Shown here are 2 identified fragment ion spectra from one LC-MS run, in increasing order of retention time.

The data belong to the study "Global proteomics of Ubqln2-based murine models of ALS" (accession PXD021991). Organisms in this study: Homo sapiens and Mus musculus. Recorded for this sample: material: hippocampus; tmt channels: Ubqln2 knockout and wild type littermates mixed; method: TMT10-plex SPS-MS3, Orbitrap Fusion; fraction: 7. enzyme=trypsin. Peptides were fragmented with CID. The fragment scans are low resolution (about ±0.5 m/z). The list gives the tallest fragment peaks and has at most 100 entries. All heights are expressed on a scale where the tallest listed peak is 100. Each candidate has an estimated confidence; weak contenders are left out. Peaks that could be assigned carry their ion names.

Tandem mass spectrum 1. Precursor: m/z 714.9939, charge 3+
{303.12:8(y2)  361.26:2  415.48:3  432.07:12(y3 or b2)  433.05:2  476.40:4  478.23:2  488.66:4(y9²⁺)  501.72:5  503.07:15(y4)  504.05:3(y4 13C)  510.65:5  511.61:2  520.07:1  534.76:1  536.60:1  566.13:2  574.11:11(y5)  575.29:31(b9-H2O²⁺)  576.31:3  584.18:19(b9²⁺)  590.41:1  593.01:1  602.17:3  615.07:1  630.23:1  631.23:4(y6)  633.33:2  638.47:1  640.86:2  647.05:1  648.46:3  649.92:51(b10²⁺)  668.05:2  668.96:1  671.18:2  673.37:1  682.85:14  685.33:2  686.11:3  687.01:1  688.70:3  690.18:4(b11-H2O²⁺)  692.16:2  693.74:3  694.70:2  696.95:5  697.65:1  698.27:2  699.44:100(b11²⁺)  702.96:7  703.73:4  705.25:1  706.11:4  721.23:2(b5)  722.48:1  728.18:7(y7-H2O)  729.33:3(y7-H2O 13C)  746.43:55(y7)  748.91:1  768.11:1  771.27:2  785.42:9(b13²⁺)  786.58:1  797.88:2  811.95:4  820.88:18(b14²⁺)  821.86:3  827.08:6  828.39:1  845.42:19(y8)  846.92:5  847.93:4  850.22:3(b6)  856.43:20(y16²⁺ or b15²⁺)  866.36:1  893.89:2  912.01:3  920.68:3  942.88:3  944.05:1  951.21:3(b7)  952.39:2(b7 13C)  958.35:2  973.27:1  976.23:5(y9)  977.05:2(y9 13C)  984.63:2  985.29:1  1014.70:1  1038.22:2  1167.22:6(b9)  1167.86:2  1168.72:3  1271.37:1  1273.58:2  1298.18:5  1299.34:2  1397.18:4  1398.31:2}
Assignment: [+229.1629]-MAGTMETSEMVN[+0.9840]GAAEQR
Conf.: near certain

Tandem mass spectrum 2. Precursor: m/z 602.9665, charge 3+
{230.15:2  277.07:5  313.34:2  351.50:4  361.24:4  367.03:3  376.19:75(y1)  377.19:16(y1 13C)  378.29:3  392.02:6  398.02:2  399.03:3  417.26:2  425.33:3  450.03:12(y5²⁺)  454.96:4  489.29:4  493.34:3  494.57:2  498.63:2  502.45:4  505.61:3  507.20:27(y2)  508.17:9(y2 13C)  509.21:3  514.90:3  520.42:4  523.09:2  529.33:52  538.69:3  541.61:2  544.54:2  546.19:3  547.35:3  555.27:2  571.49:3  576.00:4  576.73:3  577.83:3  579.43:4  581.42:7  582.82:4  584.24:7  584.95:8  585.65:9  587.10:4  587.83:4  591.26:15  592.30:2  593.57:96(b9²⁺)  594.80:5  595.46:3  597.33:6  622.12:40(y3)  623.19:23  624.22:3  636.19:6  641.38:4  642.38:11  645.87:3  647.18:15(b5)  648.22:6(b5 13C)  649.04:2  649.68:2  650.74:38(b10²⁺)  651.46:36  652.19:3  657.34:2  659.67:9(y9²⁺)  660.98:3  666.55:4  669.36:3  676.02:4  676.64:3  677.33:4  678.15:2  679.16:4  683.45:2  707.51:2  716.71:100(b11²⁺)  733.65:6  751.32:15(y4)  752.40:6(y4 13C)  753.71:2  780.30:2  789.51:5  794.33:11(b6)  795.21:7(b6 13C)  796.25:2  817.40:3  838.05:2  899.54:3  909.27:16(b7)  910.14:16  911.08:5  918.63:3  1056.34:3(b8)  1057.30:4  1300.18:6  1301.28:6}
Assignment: [+229.1629]-MAGSAFDFEN[+0.9840]MK[+229.1629]
Conf.: near certain